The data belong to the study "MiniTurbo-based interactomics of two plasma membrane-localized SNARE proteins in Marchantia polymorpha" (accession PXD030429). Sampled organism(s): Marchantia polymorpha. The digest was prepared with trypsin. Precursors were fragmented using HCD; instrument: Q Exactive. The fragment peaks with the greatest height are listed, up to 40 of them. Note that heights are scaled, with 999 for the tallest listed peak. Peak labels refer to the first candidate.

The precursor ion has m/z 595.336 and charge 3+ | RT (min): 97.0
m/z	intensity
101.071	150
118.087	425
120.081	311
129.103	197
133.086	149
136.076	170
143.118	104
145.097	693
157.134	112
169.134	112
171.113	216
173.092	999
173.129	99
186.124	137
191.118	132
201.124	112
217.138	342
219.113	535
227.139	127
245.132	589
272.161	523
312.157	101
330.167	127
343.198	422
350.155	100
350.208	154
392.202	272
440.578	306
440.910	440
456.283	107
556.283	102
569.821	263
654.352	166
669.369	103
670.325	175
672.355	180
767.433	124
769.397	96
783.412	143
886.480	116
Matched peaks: 118.087 (y1); 886.480 (y8); 173.092 (b2); 272.161 (b3); 343.198 (b4); 456.283 (b5); 672.355 (b7); 654.352 (b7-H2O); 767.433 (b8-H2O); 145.097 (a2); 312.157 (internal IDT-H2O); 330.167 (internal IDT); 101.071 (Q immonium)
Sequences that fit:
1) TAVAIDTILNQKGQNVV [0.90]
Modifications: none; Cleavages seen: 7 of 16; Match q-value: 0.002; From protein: ATP synthase subunit alpha, chloroplastic (atpA, P06283); Protein positions: 177-193; Peptide ends: one end was not made by the enzyme; Order not fixed by the main ion series: T1-A2, D6-T7, N10-V16